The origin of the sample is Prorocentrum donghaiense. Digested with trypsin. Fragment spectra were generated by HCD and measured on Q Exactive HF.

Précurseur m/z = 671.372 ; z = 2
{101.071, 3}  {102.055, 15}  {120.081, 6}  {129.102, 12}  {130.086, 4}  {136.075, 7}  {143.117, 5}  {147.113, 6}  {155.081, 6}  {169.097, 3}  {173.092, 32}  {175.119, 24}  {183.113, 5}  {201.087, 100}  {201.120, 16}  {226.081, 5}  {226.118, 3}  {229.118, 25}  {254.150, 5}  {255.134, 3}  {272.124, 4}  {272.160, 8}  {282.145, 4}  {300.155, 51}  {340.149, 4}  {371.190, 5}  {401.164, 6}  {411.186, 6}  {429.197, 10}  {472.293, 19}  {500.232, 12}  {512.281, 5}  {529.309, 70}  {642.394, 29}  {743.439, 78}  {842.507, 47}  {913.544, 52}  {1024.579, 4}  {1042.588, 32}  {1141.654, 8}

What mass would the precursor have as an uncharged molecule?
1340.729 Da, which is the difference m/z − 1.00728 multiplied by 2.

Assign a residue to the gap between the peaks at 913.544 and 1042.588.
Peak-to-peak difference 129.044; matches glutamate (E), residue mass 129.043.

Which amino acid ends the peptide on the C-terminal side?
Arginine, i.e. R.

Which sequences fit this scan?
AEVEAVTLGPTVR
Certainty: secure

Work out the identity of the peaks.
175.12 y1 +R, 529.31 y5, 642.39 y6 +L, 743.44 y7 +T, 842.51 y8 +V, 913.54 y9 +A, 1042.59 y10 +E, 1141.65 y11 +V, 201.09 b2 +AE, 300.16 b3 +V, 429.20 b4 +E, 500.23 b5 +A, 512.28 y5-NH3, 1024.58 y10-H2O, 282.15 b3-H2O, 411.19 b4-H2O, 173.09 a2, 272.16 a3, 155.08 internal GP, 229.12 internal EV, 102.06 imm(E)

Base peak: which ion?
The peak at m/z 201.087 comes from b2, that is, the first 2 residues (AE), charge 1+.

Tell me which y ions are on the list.
y1, y5, y6, y7, y8, y9, y10 and y11.